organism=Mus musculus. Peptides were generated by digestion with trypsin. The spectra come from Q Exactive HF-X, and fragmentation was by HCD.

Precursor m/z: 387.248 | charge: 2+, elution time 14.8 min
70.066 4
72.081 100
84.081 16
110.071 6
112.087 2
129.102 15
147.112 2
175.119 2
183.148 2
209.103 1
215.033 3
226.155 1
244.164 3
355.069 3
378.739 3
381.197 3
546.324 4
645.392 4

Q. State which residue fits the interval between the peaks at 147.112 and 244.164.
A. Observed difference: 97.052. Matching residue: proline (P). Residue mass: 97.053.

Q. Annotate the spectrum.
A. y1 +K at 147.112, y2 +P at 244.164, y5 +SKS at 546.324, y6 +V at 645.392, y1-H2O at 129.102, y2-H2O at 226.155, p-NH3^2+ at 378.739, Imm-P at 70.066, Imm-V at 72.081, Imm-K-NH3 at 84.081

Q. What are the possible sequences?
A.
#1 KVSKSPK [0.98]

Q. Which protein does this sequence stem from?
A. Histone H1.3 (H1-3, P43277), residues 170 to 176.

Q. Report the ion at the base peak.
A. m/z 72.081, ion Imm-V, the immonium ion of valine.